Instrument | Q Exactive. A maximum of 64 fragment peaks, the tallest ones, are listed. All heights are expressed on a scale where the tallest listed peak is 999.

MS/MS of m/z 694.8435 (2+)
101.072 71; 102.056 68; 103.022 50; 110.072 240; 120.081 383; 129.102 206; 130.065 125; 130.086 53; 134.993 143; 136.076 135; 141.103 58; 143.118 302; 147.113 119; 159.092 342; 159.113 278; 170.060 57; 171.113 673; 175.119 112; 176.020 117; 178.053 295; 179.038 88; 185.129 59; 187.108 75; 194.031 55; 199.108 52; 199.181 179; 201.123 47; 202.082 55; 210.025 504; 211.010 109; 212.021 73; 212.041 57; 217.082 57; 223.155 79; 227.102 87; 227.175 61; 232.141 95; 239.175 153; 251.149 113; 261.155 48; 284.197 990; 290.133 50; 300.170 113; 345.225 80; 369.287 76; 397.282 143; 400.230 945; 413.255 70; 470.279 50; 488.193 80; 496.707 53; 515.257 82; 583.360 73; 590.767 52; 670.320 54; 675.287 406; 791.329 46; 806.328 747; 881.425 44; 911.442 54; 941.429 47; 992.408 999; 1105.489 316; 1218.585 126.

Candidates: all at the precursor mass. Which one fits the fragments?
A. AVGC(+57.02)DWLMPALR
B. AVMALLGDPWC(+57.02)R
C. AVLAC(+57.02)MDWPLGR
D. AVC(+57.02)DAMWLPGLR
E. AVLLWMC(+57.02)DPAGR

Which one? E, AVLLWMC(+57.02)DPAGR. Matching b and y ions: 3 for A, 3 for B, 8 for C, 4 for D and 14 for E.

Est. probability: 99%
Interpreted peaks:
  143.12 a2
  159.09 W immonium
  171.11 b2
  175.12 y1
  199.18 internal LL-CO
  227.18 internal LL
  232.14 y2
  284.20 b3
  300.17 internal LW
  369.29 a4
  397.28 b4
  400.23 y4
  413.26 internal LLW
  488.19 y8-NH3(2+)
  496.71 y8(2+)
  515.26 y5
  583.36 b5
  675.29 y6
  806.33 y7
  992.41 y8
  1105.49 y9
  1218.59 y10